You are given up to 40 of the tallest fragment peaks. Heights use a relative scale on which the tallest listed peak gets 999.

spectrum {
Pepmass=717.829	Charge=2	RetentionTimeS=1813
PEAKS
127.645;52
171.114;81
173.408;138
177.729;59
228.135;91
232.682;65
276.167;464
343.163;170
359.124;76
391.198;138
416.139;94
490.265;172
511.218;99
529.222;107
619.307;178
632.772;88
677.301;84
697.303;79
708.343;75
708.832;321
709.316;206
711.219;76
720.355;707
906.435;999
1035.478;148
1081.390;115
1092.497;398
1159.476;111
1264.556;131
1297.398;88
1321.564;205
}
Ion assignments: y7+ 906.435, y6+ 720.355, y2+ 276.167, y9+ 1092.497, precursor-H2O++ 708.832, precursor-NH3++ 709.316, y12+ 1321.564, y5+ 619.307, y4+ 490.265, b4+ 343.163, y8+ 1035.478, y3+ 391.198, y11+ 1264.556, b6+ 529.222, b6-H2O+ 511.218, b3+ 228.135, y11++ 632.772, b2+ 171.114, b7-H2O+ 697.303
Sequence: LGGDGEWTEVDTR
Match confidence: confident, 99%
Lower-ranked matches: none in contention
Monoisotopic mass: 1433.6423 Da
Matched intensity: 82%
Bond coverage: 11 of 12
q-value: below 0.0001
Species: Ferrimicrobium acidiphilum
Neutral mass: 1433.643 Da
Order taken from the database: T12-R13

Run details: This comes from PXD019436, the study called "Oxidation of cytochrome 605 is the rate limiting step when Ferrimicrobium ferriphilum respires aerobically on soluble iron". Biological source: Ferrimicrobium acidiphilum DSM 19497. Conditions of this sample: strain: DSM 19497; material: cells. The proteins had been digested by trypsin. The measurements used Orbitrap Fusion as the mass spectrometer and HCD for fragmentation.